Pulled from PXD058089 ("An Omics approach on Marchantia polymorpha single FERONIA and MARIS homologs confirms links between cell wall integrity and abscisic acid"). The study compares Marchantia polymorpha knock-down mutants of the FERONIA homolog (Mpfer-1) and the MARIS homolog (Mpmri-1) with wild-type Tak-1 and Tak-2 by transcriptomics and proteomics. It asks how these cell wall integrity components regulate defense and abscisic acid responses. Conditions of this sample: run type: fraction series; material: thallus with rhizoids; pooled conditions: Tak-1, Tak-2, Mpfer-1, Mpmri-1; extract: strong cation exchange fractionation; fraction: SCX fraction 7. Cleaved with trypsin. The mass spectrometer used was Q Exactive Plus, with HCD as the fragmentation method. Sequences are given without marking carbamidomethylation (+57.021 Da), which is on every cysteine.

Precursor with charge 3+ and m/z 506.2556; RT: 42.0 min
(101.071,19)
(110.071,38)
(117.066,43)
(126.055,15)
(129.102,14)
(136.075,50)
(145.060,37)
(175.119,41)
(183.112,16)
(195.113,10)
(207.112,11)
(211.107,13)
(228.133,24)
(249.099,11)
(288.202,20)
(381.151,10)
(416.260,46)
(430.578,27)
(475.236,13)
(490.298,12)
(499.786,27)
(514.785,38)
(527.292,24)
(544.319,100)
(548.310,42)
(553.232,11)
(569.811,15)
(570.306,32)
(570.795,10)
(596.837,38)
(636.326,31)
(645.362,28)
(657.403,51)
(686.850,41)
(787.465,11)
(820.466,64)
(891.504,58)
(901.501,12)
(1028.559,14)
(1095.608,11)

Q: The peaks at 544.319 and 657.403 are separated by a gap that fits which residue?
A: The step is 113.084; leucine or isoleucine (L/I) has residue mass 113.084 and matches it.

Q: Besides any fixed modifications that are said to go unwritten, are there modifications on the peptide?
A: No, there is none to report.

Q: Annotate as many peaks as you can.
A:
175.119: y1
288.202: y2
416.260: y3
544.319: y4
657.403: y5
820.466: y6
891.504: y7
1028.559: y8
514.785: y8++
636.326: y10++
686.850: y11++
145.060: b2
527.292: y4-NH3
570.306: y9-NH3++
117.066: a2
381.151: DQH internal
101.071: imm. Q
110.071: imm. H
136.075: imm. Y

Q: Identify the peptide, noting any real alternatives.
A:
1. GSTDQHAYIQQLR (prob. 99%)

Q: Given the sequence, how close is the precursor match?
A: By calculation the m/z is 506.2549, which means an error of +1.3 ppm.